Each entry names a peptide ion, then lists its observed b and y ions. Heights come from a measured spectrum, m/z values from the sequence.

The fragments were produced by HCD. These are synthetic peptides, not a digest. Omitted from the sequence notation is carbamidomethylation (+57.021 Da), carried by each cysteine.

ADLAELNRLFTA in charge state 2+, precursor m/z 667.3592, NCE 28
1147.647:9 y10;1143.616:80 b10;1034.563:71 y9;996.547:69 b9;
963.526:98 y8;883.463:35 b8;834.483:72 y7;721.399:57 y6;
622.835:11 b11²⁺;613.319:10 b6;607.356:16 y5;574.327:5 y10²⁺;
572.311:7 b10²⁺;500.235:26 b5;498.777:9 b9²⁺;451.255:2 y4;
442.235:45 b8²⁺;371.193:34 b4;338.171:16 y3;300.155:85 b3;
191.103:100 y2;187.071:16 b2

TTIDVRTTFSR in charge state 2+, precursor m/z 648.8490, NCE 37
1122.579:3 b10;1094.595:4 y9;1035.547:3 b9;888.479:3 b8;
686.383:3 b6;611.315:19 y5;510.267:4 y4;491.259:2 y8²⁺;
433.746:100 y7²⁺;431.214:3 b4;409.219:3 y3;384.212:3 y6²⁺;
262.151:3 y2;203.103:14 b2;175.119:35 y1

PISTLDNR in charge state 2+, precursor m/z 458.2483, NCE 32
818.437:32 y7;705.353:100 y6;618.321:10 y5;517.273:3 y4;
404.189:3 y3;399.224:1 b4;298.176:5 b3;289.162:35 y2;
211.144:17 b2;175.119:12 y1

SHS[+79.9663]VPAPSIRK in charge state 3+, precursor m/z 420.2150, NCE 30
768.473:3 y7;671.420:10 y6;659.255:8 b6;600.383:100 y5;
588.218:2 b5;503.330:42 y4;491.165:31 b4;416.298:9 y3;
392.097:5 b3;384.740:9 y7²⁺;303.214:2 y2;300.695:47 y5²⁺;
294.613:7 b5²⁺;225.098:18 b2;147.113:6 y1

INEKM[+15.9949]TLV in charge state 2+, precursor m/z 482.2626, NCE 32
850.434:39 y7;846.439:14 b7;736.391:16 y6;733.355:100 b6;
632.307:21 b5;607.348:20 y5;485.272:13 b4;479.253:4 y4;
367.181:20 b6²⁺;357.177:13 b3;231.170:17 y2;228.134:47 b2;
118.086:63 y1

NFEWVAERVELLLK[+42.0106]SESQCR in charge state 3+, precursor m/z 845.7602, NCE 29
1599.853:9 b13;1486.769:13 b12;1404.715:3 y11;1373.685:18 b11;
1275.673:3 y10;1260.601:15 b10;1162.589:11 y9;1137.581:56 y18²⁺;
1131.558:3 b9;1073.060:61 y17²⁺;1049.504:38 y8;1032.490:3 b8;
980.020:44 y16²⁺;936.420:60 y7;930.486:44 y15²⁺;894.967:8 y14²⁺;
830.446:3 y13²⁺;766.315:100 y6;743.888:3 b12²⁺;687.346:14 b11²⁺;
679.283:23 y5;676.309:6 b5;630.804:17 b10²⁺;577.241:10 b4;
550.240:34 y4;525.256:7 y8²⁺;516.749:7 b8²⁺;468.714:17 y7²⁺;
463.208:12 y3;391.161:36 b3;335.150:15 y2;262.119:35 b2;
175.119:10 y1

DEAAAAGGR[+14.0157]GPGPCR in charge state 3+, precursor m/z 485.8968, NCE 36
967.459:2 b11;643.298:17 y6;606.307:100 y13²⁺;586.277:8 y5;
570.788:83 y12²⁺;535.270:87 y11²⁺;499.751:61 y10²⁺;489.224:1 y4;
484.233:1 b11²⁺;464.233:34 y9²⁺;458.188:1 b5;435.722:3 y8²⁺;
432.202:2 y3;407.211:1 y7²⁺;387.151:6 b4;316.114:31 b3;
245.077:80 b2;175.119:8 y1

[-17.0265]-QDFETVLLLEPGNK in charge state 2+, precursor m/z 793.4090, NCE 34
1083.641:5 y10;982.593:5 y9;929.461:1 b8;883.525:25 y8;
816.377:7 b7;770.441:17 y7;703.293:10 b6;604.225:18 b5;
544.273:16 y5;503.177:8 b4;415.230:100 y4;374.135:14 b3;
318.177:6 y3;261.156:5 y2;147.113:3 y1

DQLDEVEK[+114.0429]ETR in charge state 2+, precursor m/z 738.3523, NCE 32
1232.612:39 y9;1119.528:70 y8;1004.501:31 y7;875.458:35 y6;
776.390:43 y5;700.315:2 b6;647.347:22 y4;616.810:4 y9²⁺;
601.246:6 b5;560.267:2 y8²⁺;502.754:1 y7²⁺;472.204:7 b4;
438.233:1 y6²⁺;405.209:12 y3;357.177:9 b3;276.167:17 y2;
244.093:100 b2;175.119:7 y1

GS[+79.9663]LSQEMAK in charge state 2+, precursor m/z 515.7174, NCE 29
806.408:5 y7;693.324:100 y6;606.292:17 y5;478.233:11 y4;
349.190:9 y3;225.027:2 b2;218.150:12 y2;147.113:15 y1